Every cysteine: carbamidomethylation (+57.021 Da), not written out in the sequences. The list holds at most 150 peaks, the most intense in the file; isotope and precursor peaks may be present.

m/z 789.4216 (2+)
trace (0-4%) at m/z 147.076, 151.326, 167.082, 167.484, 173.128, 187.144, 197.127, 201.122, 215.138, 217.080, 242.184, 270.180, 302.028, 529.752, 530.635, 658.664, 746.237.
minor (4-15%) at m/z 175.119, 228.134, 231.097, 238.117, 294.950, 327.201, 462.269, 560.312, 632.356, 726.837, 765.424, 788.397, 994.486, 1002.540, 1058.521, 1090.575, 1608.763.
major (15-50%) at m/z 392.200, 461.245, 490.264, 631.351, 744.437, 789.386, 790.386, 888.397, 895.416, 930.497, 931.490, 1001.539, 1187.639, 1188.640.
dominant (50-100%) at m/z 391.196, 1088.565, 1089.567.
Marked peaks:
m/z 1088.565: y12
m/z 391.196: b3
m/z 1089.567: y12 isotope
m/z 930.497: y10
m/z 1187.639: y13
m/z 1188.640: y13 isotope
m/z 1001.539: y11
m/z 631.351: y7
m/z 392.200: b3 isotope
m/z 461.245: y5
m/z 490.264: b4
m/z 744.437: y8
m/z 1090.575: y12 2nd isotope
m/z 560.312: y6
m/z 1002.540: y11 isotope
m/z 462.269: a4
m/z 175.119: y1
m/z 632.356: y7 isotope
m/z 201.122: int. VT
m/z 173.128: int. VT-28
Potential peptides: {"[+42.0106]-YGKVSAGEIAVTGAGR": "99%"}
Molecular formula: C68H112N20O23
Calculated mass: 1576.8209 Da
Explained intensity: 74%
Backbone bonds with an ion: 9 of 15
Source protein: Protein mono-ADP-ribosyltransferase PARP9 (PARP9, Q8IXQ6)
Residues: 172-187

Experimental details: The analysed material came from Homo sapiens. Recorded for this sample: run type: fraction series; strain: Jurkat; material: cell lysate; extract: ubiquitinated peptides (COFRADIC enrichment); method: Q Exactive. Peptides were generated by digestion with trypsin. The peptide ions were fragmented by HCD.